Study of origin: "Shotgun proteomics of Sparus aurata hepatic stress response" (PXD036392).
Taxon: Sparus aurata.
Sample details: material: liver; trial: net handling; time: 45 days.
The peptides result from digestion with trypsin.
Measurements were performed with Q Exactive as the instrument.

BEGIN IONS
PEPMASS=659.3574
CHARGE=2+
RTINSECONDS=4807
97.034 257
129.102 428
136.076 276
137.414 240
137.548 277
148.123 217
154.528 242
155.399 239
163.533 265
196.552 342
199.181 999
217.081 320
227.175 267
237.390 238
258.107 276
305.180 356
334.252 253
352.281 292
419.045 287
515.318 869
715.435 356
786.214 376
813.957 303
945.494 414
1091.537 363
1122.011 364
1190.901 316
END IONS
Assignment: ILDTC[Carbamidomethyl]SLPLTGK
Match confidence: probable, 90%
Chemical formula: C57H100N14O19S | Calculated mass: 1316.7010 Da | Mass error: -0.6 ppm | Share of listed intensity explained: 39% | Backbone bonds with an ion: 4 of 11 | Measured neutral mass: 1316.700 Da | Order not fixed by the main ion series: D3-C5, S6-L7, P8-L9, T10-K12
Explained peaks:
- 129.102: y1-H2O
- 199.181: a2
- 227.175: b2
- 305.180: y3
- 515.318: y5
- 715.435: y7
- 1091.537: y10